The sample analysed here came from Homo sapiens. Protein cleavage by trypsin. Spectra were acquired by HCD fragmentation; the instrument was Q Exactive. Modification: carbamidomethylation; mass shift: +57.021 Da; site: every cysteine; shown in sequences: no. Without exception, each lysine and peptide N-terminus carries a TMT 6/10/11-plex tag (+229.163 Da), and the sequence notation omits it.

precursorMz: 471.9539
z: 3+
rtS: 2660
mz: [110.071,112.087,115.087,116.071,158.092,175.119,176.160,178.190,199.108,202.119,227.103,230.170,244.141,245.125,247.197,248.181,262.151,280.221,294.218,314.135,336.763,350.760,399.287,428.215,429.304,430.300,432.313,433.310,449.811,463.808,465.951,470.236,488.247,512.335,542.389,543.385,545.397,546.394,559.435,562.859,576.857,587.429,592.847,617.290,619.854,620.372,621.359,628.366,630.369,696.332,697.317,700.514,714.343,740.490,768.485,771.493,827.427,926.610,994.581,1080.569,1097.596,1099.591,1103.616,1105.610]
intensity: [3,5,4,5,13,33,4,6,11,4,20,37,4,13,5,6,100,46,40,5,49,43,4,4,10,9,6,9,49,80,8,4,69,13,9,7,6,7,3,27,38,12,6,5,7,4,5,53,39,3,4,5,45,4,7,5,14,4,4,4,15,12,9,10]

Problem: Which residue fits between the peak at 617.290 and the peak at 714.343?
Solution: A difference of 97.053 is observed; it matches proline (P), residue mass 97.053.

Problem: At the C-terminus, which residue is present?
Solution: It is arginine (R).

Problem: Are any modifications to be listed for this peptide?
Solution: No reportable modification.

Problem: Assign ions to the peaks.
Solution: y2+ 262.15; b4++ 463.81; y4+ 488.25; y6+ 714.34; b2++ 350.76; b1++ 294.22; b6++ 576.86; intact tag 230.17; y1+ 175.12; internal PE 227.10; y7+ 827.43; b5++ 512.34; y2-NH3+ 245.13; y1-NH3+ 158.09; b1+ 587.43; internal PE-CO 199.11; parent-H2O+++ 465.95; b2+ 700.51; y5+ 617.29; internal PES 314.14; R-NH3 immonium 112.09; b3++ 399.29; y6-NH3+ 697.32; b4+ 926.61; y2-H2O+ 244.14; y4-H2O+ 470.24; b7++ 620.37; y6-H2O+ 696.33; a1+ 559.44

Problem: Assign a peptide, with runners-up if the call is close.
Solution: KLPEPESR (very high, 99%)